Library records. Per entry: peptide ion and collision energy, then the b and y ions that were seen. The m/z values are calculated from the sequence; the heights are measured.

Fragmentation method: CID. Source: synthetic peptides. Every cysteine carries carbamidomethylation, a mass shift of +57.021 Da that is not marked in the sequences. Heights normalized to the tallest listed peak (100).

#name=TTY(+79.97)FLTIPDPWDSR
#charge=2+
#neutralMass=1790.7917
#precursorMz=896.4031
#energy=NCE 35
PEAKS
{446.132, 1} "b3"
{593.201, 5} "b4"
{660.310, 11} "y5"
{706.285, 7} "b5"
{775.337, 2} "y6"
{807.332, 7} "b6"
{872.390, 100} "y7"
{920.417, 16} "b7"
{985.474, 17} "y8"
{1086.521, 11} "y9"
{1132.496, 2} "b9"
{1199.605, 3} "y10"
{1346.674, 1} "y11"
{1530.655, 1} "b12"

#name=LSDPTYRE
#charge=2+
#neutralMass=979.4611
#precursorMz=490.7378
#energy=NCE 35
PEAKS
{148.060, 2} "y1"
{201.123, 25} "b2"
{304.162, 5} "y2"
{316.150, 37} "b3"
{333.166, 13} "y5^2+"
{390.680, 48} "y6^2+"
{413.203, 3} "b4"
{417.211, 9} "b7^2+"
{434.196, 6} "y7^2+"
{467.225, 5} "y3"
{514.251, 1} "b5"
{568.273, 5} "y4"
{665.325, 100} "y5"
{677.314, 3} "b6"
{780.352, 73} "y6"
{833.415, 6} "b7"
{867.384, 13} "y7"

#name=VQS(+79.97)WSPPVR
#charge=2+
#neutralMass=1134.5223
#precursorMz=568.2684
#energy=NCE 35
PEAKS
{175.119, 3} "y1"
{228.134, 19} "b2"
{371.240, 6} "y3"
{395.133, 7} "b3"
{468.293, 100} "y4"
{518.734, 16} "y8^2+"
{555.325, 43} "y5"
{668.244, 17} "b5"
{741.404, 19} "y6"
{765.297, 1} "b6"
{908.403, 38} "y7"
{961.418, 3} "b8"

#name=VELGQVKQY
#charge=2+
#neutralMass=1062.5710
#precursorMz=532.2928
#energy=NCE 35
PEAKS
{182.081, 17} "y1"
{229.118, 48} "b2"
{310.140, 16} "y2"
{342.202, 13} "b3"
{377.727, 1} "b7^2+"
{399.224, 4} "b4"
{418.237, 22} "y7^2+"
{438.235, 37} "y3"
{441.756, 35} "b8^2+"
{482.759, 4} "y8^2+"
{537.303, 1} "y4"
{626.351, 37} "b6"
{665.362, 8} "y5"
{722.383, 47} "y6"
{754.446, 33} "b7"
{835.467, 100} "y7"
{882.504, 56} "b8"
{964.510, 4} "y8"